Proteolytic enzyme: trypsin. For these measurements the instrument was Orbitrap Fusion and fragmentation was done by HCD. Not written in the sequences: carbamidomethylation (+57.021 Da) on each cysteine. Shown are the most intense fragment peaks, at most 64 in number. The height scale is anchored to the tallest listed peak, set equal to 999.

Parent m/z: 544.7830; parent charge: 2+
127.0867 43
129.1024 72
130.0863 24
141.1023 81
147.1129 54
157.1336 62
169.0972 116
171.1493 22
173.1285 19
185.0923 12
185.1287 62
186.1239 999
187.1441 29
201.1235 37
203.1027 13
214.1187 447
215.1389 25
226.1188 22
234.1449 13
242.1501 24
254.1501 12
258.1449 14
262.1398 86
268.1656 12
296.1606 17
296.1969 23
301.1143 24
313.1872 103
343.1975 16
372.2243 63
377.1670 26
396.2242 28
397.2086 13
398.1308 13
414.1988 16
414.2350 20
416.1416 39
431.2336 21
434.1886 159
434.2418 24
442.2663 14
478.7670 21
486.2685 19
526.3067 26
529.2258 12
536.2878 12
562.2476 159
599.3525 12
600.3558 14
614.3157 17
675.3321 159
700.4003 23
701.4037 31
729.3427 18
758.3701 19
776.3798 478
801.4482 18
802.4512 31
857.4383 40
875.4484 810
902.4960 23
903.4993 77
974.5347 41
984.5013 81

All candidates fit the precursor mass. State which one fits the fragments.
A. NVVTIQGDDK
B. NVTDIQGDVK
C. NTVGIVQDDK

A
Matched b and y fragment ions: 11 for A, 4 for B and 4 for C.

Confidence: 0.99
Matched peaks:
147.1129 y1
262.1398 y2
377.1670 y3
434.1886 y4
562.2476 y5
675.3321 y6
776.3798 y7
875.4484 y8
214.1187 b2
313.1872 b3
414.2350 b4
129.1024 y1-H2O
130.0863 y1-NH3
758.3701 y7-H2O
857.4383 y8-H2O
296.1606 b3-NH3
396.2242 b4-H2O
397.2086 b4-NH3
186.1239 a2
173.1285 internal-VT-CO
187.1441 internal-TI-CO
201.1235 internal-VT
215.1389 internal-TI
242.1501 internal-IQ
301.1143 internal-QGD
343.1975 internal-TIQ
414.1988 internal-IQGD
416.1416 internal-QGDD
442.2663 internal-VTIQ